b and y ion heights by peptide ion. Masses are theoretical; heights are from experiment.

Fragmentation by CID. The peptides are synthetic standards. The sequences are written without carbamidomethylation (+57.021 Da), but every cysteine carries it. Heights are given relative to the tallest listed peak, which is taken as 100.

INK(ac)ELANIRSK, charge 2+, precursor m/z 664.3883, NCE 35
228.1343 <5.0> (b2); 234.1448 <4.0> (y2); 309.1901 <1.0> (y5^2+);
356.2054 <3.0> (b6^2+); 390.2459 <34.0> (y3); 398.2398 <31.0> (b3);
401.2507 <4.0> (y7^2+); 413.2269 <8.0> (b7^2+); 465.7720 <3.0> (y8^2+);
469.7689 <4.0> (b8^2+); 503.3300 <25.0> (y4); 527.2824 <33.0> (b4);
547.8195 <9.0> (b9^2+); 550.8248 <93.0> (y9^2+); 591.3355 <14.0> (b10^2+);
607.8462 <100.0> (y10^2+); 617.3729 <49.0> (y5); 640.3665 <17.0> (b5);
688.4100 <80.0> (y6); 711.4036 <15.0> (b6); 801.4941 <96.0> (y7);
825.4465 <9.0> (b7); 930.5367 <58.0> (y8); 938.5306 <15.0> (b8);
1094.6317 <19.0> (b9); 1100.6422 <20.0> (y9); 1181.6637 <12.0> (b10);
1214.6852 <4.0> (y10)

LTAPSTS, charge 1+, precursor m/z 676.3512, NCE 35
207.0975 <1.0> (y2); 286.1761 <3.0> (b3); 391.1823 <100.0> (y4);
462.2195 <32.0> (y5); 470.2609 <3.0> (b5); 571.3086 <22.0> (b6)

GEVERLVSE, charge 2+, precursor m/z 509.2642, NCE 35
148.0604 <4.0> (y1); 187.0713 <4.0> (b2); 235.0925 <59.0> (y2);
286.1397 <3.0> (b3); 334.1609 <5.0> (y3); 392.2216 <4.0> (b7^2+);
415.1823 <3.0> (b4); 416.2322 <13.0> (y7^2+); 435.7376 <6.0> (b8^2+);
447.2449 <3.0> (y4); 480.7535 <2.0> (y8^2+); 571.2834 <4.0> (b5);
603.3461 <5.0> (y5); 684.3675 <11.0> (b6); 732.3887 <9.0> (y6);
783.4359 <100.0> (b7); 831.4570 <8.0> (y7); 870.4680 <15.0> (b8)

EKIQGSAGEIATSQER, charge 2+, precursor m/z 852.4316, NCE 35
371.2289 <12.5> (b3); 432.2201 <2.5> (y3); 495.7462 <7.5> (y9^2+);
499.2875 <5.0> (b4); 519.2521 <17.5> (y4); 620.2998 <32.5> (y5);
643.3409 <2.5> (b6); 667.3207 <2.5> (y13^2+); 691.3369 <47.5> (y6);
714.3781 <7.5> (b7); 723.8628 <7.5> (y14^2+); 771.3995 <5.0> (b8);
787.9103 <27.5> (y15^2+); 804.4210 <47.5> (y7); 900.4421 <12.5> (b9);
933.4636 <15.0> (y8); 990.4850 <72.5> (y9); 1013.5262 <15.0> (b10);
1061.5222 <40.0> (y10); 1084.5634 <12.5> (b11); 1148.5542 <32.5> (y11);
1185.6110 <7.5> (b12); 1205.5757 <100.0> (y12); 1272.6431 <2.5> (b13);
1333.6343 <45.0> (y13); 1446.7183 <27.5> (y14); 1529.7441 <7.5> (b15)

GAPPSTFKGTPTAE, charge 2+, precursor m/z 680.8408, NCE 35
417.1980 <3.0> (y4); 607.3142 <5.0> (b13^2+); 616.8115 <100.0> (y12^2+);
944.4836 <3.0> (b10); 1135.5630 <2.0> (y11)

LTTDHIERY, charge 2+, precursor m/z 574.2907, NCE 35
182.0812 <3.1> (y1); 215.1390 <7.8> (b2); 338.1823 <18.8> (y2);
359.1876 <32.8> (y5^2+); 416.7010 <9.4> (y6^2+); 431.2137 <7.8> (b4);
467.2249 <100.0> (y3); 483.7538 <70.3> (b8^2+); 517.7487 <50.0> (y8^2+);
568.2725 <3.1> (b5); 580.3090 <23.4> (y4); 681.3566 <10.9> (b6);
717.3679 <37.5> (y5); 810.3992 <7.8> (b7); 832.3948 <18.8> (y6);
933.4424 <28.1> (y7); 966.5003 <4.7> (b8); 1034.4901 <3.1> (y8)

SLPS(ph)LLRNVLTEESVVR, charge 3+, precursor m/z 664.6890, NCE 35
274.1874 <14.3> (y2); 373.2558 <25.0> (y3); 410.2140 <14.3> (y7^2+);
460.2878 <50.0> (y4); 466.7560 <7.1> (y8^2+); 516.2902 <3.6> (y9^2+);
530.7812 <92.9> (b9^2+); 573.3117 <35.7> (y10^2+); 578.2585 <32.1> (b5);
587.3232 <64.3> (b10^2+); 589.3304 <60.7> (y5); 637.8470 <60.7> (b11^2+);
651.3622 <7.1> (y11^2+); 702.3683 <21.4> (b12^2+); 707.9042 <7.1> (y12^2+);
718.3730 <42.9> (y6); 766.8896 <25.0> (b13^2+); 810.4056 <25.0> (b14^2+);
819.4207 <100.0> (y7); 847.4437 <32.1> (b7); 859.9399 <32.1> (b15^2+);
896.4719 <92.9> (y15^2+); 909.4741 <35.7> (b16^2+); 932.5048 <35.7> (y8);
961.4866 <7.1> (b8); 1060.5551 <14.3> (b9); 1173.6392 <10.7> (b10)

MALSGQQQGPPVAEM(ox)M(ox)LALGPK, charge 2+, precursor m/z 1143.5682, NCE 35
414.2711 <8.0> (y4); 460.2224 <3.0> (b5); 485.3082 <7.0> (y5);
588.2810 <7.0> (b6); 596.3093 <1.0> (y11^2+); 598.3923 <2.0> (y6);
644.8356 <1.0> (y12^2+); 693.3620 <5.0> (y13^2+); 716.3396 <14.0> (b7);
721.8727 <3.0> (y14^2+); 745.4277 <8.0> (y7); 785.9020 <5.0> (y15^2+);
844.3982 <33.0> (b8); 849.9313 <8.0> (y16^2+); 892.4631 <13.0> (y8);
901.4196 <42.0> (b9); 913.9606 <6.0> (y17^2+); 942.4713 <19.0> (y18^2+);
985.9874 <35.0> (y19^2+); 998.4724 <5.0> (b10); 1021.5057 <27.0> (y9);
1042.5294 <34.0> (y20^2+); 1078.0480 <5.0> (y21^2+); 1092.5427 <70.0> (y10);
1095.5251 <5.0> (b11); 1191.6112 <1.0> (y11); 1194.5936 <31.0> (b12);
1265.6307 <12.0> (b13); 1288.6639 <12.0> (y12); 1385.7167 <100.0> (y13);
1394.6732 <8.0> (b14); 1442.7382 <100.0> (y14); 1541.7086 <6.0> (b15);
1570.7968 <23.0> (y15); 1688.7440 <2.0> (b16); 1698.8553 <11.0> (y16);
1801.8281 <4.0> (b17); 1872.8652 <6.0> (b18); 1970.9674 <1.0> (y19);
1985.9493 <12.0> (b19)